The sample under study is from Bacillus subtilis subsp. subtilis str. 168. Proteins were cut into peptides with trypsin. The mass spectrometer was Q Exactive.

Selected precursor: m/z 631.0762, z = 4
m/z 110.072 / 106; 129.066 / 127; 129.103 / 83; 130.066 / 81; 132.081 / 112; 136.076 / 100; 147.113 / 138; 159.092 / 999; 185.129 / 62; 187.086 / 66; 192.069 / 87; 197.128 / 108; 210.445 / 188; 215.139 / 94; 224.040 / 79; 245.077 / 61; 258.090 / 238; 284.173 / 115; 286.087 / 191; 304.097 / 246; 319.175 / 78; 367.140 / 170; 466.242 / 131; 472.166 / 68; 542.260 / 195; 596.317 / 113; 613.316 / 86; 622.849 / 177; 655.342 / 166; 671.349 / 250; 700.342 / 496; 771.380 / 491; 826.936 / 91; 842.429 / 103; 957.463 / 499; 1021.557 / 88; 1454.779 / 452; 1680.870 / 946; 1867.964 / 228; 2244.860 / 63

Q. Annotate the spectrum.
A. [(147.113, "y_1 +K"), (284.173, "y_2 +H"), (542.260, "y_4 +EE"), (655.342, "y_5 +I"), (842.429, "y_13^2"), (129.066, "b_2 +GA"), (596.317, "b_6"), (671.349, "b_12^2"), (1454.779, "b_13 +L"), (1680.870, "b_15 +PE"), (129.103, "y_1-H2O"), (110.072, "imm(H)"), (159.092, "imm(W)")]

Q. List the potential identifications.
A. GAVRPDIEAFRELPEWIEEHK (0.99)

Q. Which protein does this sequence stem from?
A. tRNA uridine(34) hydroxylase (trhO, O31457), residues 147 to 167.

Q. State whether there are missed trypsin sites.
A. After R11; 1 in total.

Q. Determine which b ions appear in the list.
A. b2, b6, b12, b13 and b15.

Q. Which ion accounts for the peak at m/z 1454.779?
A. That's b_13 at m/z 1454.779, in other words the first 13 residues (GAVRPDIEAFREL), charge 1+.